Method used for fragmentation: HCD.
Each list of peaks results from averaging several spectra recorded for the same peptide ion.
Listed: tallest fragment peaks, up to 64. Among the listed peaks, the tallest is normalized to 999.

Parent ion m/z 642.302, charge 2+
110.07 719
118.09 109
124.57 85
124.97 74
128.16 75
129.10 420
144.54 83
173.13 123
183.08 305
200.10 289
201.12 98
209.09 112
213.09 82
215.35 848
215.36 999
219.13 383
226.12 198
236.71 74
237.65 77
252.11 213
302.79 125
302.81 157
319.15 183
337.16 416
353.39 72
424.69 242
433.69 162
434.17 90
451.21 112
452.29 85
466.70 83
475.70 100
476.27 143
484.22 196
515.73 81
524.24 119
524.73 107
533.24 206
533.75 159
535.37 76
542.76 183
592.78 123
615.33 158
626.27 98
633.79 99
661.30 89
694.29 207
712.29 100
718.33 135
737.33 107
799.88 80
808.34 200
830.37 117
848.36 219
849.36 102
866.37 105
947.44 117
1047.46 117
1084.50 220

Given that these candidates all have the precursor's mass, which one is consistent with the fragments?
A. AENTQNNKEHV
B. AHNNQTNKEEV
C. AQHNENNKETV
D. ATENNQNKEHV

The answer is C.

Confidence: 0.99
Annotated peaks: 110.07 (imm(H)), 337.16 (b3+), 219.13 (y2+), 183.08 (b2-NH3+), 200.10 (b2+), 1084.50 (y9+), 252.11 (int. HN), 694.29 (b6+), 533.24 (b9++), 808.34 (b7+), 319.15 (b3-H2O+), 542.76 (y9++), 533.75 (y9-H2O++), 476.27 (y4+), 524.24 (b9-H2O++), 947.44 (y8+), 1047.46 (b9-H2O+), 451.21 (b4+), 118.09 (y1+), 524.73 (b9-NH3++), 633.79 (prec-NH3++), 201.12 (y2-H2O+)